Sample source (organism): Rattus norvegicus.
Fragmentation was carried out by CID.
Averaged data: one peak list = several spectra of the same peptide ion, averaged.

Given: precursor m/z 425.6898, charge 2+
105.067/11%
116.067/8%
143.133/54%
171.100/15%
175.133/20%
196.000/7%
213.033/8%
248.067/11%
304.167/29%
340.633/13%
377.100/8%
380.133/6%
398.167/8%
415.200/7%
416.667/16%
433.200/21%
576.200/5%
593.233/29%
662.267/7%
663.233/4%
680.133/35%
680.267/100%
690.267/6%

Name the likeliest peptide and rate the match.
GLSC[Carbamidomethyl]EER, probability 0.99

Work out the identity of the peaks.
680.267 → y5
593.233 → y4
304.167 → y2
433.200 → y3
340.633 → y5^2
248.067 → internal-SC[Carbamidomethyl]
415.200 → y3-18
662.267 → y5-18
576.200 → y4-17
663.233 → y5-17

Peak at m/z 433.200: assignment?
The peak at m/z 433.200 is the ion y3, which here means the last 3 residues (EER), charge 1+.

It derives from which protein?
Methyltransferase-like protein 25B (Mettl25b, Q6AYG0), residues 8 to 14.